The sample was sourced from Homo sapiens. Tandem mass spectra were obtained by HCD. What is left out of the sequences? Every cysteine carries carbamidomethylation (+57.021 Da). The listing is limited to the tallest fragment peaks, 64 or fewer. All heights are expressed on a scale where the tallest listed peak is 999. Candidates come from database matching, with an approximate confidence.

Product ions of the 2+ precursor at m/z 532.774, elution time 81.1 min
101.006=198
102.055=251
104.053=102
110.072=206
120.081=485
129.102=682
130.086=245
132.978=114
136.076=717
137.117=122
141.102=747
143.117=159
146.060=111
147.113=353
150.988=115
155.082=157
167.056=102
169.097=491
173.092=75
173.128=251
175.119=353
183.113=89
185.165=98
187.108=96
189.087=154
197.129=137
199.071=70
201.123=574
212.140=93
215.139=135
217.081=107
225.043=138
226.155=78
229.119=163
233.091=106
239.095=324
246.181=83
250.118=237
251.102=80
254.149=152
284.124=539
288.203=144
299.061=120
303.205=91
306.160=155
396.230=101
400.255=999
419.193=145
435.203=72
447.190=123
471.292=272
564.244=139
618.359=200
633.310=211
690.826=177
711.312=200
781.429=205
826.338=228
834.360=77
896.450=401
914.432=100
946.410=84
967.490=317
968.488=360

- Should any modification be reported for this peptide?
  No, there is none to report.

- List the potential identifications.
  {"PADYFAPGVK": "99%"}

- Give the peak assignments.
  * 400.255 = y4
* 141.102 = a2
* 136.076 = Y immonium
* 129.102 = y1-H2O
* 284.124 = b3
* 169.097 = b2
* 120.081 = F immonium
* 896.450 = y8
* 968.488 = y9 isotope
* 147.113 = y1
* 967.490 = y9
* 471.292 = y5
* 130.086 = y1-NH3
* 781.429 = y7
* 618.359 = y6
* 155.082 = int. PG
* 254.149 = int. PGV
* 419.193 = a4
* 447.190 = b4
* 303.205 = y3
* 246.181 = y2